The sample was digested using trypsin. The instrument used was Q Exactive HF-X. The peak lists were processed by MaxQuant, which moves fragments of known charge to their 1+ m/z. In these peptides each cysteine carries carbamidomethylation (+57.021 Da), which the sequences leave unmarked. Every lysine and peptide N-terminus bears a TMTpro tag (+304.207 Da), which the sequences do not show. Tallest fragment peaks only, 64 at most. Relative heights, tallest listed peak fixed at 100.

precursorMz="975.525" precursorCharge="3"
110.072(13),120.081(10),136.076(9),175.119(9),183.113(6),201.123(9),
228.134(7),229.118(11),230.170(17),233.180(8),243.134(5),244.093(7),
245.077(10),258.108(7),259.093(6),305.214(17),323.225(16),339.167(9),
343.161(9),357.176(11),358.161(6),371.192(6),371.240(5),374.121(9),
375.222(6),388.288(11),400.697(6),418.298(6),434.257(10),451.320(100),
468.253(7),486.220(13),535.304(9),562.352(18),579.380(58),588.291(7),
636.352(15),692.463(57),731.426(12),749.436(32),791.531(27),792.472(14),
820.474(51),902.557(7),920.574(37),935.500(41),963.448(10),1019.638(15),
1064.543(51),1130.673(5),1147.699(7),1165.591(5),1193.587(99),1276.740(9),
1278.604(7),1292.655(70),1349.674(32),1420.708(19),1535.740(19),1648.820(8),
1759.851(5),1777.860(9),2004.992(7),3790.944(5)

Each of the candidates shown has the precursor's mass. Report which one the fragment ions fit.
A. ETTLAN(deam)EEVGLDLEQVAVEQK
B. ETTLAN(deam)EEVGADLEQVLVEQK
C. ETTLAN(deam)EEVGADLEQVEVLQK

Best fit: C

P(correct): 99%
Peak labels: internal EV-CO at 201.123, internal QV at 228.134, internal EV at 229.118, internal LE at 243.134, internal GAD at 244.093, internal N(deam)E at 245.077, internal EQ at 258.108, internal EE at 259.093, whole tag at 305.214, internal EQV-H2O at 339.167, internal VGAD at 343.161, internal EQV at 357.176, internal EEV at 358.161, internal LEQ at 371.192, internal N(deam)EE at 374.121, b1+ at 434.257, y1+ at 451.320, internal DLEQ at 486.220, b2+ at 535.304, y2-NH3+ at 562.352, y2+ at 579.380, b3+ at 636.352, y3+ at 692.463, b4-H2O+ at 731.426, b4+ at 749.436, y4+ at 791.531, a5+ at 792.472, b5+ at 820.474, y5-H2O+ at 902.557, y5+ at 920.574, b6+ at 935.500, y6+ at 1019.638, b7+ at 1064.543, y7-NH3+ at 1130.673, y7+ at 1147.699, a8+ at 1165.591, b8+ at 1193.587, y8+ at 1276.740, b9+ at 1292.655, b10+ at 1349.674, b11+ at 1420.708, b12+ at 1535.740, b13+ at 1648.820, b14-H2O+ at 1759.851, b14+ at 1777.860, b16+ at 2004.992